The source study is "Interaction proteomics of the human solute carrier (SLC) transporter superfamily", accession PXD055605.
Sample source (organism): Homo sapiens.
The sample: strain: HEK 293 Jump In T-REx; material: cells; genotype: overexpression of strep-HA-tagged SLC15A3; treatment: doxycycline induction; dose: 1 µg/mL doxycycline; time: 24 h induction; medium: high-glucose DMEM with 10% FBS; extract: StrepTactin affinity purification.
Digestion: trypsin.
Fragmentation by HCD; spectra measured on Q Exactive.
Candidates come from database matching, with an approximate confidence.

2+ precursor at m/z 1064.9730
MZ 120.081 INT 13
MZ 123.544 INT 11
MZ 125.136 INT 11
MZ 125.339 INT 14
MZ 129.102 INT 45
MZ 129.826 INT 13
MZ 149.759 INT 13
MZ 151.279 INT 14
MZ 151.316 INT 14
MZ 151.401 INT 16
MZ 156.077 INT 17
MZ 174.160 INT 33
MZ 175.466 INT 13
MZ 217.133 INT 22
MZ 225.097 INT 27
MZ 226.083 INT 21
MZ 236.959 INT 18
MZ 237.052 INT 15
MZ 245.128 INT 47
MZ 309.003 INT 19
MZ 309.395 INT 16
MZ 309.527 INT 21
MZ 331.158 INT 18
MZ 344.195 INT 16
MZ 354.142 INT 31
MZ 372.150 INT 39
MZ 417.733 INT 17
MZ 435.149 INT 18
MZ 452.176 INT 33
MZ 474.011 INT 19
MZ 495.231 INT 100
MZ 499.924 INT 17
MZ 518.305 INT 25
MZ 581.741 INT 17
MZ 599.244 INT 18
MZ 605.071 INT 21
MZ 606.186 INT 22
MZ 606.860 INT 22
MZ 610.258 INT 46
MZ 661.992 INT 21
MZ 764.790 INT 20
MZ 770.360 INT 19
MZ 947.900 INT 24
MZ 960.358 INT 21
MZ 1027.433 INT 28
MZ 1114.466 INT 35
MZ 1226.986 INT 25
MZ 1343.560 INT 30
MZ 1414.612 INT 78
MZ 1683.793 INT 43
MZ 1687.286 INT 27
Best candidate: QNEPFVATQSSAC(cam)VDGPANH
Confidence: fairly high
Mods: carbamidomethylation on C13
Elemental formula: C88H133N27O33S
Explained intensity: 47%
Protein: Potassium channel subfamily K member 1 (KCNK1, O00180)
Position in protein: 317-336
Species: Homo sapiens
Fragment assignments:
156.08  y1
495.23  y5
610.26  y6
1027.43  y10
1114.47  y11
1343.56  y13
1414.61  y14
372.15  b3
225.10  b2-H2O
226.08  b2-NH3
354.14  b3-H2O
452.18  b4-NH3
599.24  b5-NH3
217.13  int PF-CO
245.13  int PF
344.20  int PFV
120.08  immonium F